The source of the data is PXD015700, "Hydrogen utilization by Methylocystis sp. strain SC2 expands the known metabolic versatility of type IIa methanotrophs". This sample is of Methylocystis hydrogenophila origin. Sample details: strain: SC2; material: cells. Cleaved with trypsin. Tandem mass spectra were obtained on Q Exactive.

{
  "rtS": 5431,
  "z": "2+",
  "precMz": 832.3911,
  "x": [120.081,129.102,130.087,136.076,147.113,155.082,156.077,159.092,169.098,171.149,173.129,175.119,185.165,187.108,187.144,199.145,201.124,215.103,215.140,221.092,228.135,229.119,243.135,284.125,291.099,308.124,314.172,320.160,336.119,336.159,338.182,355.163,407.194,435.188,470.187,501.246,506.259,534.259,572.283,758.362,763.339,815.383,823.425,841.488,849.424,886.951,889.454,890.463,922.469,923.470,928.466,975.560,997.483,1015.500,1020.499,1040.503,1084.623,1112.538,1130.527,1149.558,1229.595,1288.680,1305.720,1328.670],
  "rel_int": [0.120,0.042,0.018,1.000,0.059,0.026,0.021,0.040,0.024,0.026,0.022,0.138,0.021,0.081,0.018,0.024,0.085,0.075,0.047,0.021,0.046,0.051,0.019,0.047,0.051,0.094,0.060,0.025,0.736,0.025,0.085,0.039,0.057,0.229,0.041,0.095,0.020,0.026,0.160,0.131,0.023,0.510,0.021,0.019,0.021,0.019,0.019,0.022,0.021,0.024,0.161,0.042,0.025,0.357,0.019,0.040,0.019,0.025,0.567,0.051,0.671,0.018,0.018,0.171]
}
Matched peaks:
175.119  y1
338.182  y2
501.246  y3
572.283  y4
758.362  y5
815.383  y6
928.466  y7
1015.500  y8
1130.527  y9
1229.595  y10
1328.670  y11
336.119  b3
435.188  b4
534.259  b5
997.483  y8-18
308.124  a3
407.194  a4
506.259  a5
171.149  VV-28 internal
173.129  SL-28 internal
187.108  VD-28 internal
199.145  VV internal
201.124  SL internal
215.103  VD internal
221.092  GY internal
314.172  VVD internal
320.160  GYV internal
136.076  immonium Y
159.092  immonium W
Proposed peptide: DGYVVDSLGWAYYR
Probability: 0.99
Competing matches: none
Modifications: none
Chemical formula: C78H106N18O23
Theoretical neutral mass: 1662.7678 Da
Precursor mass error: -0.1 ppm
Measured neutral mass: 1662.768 Da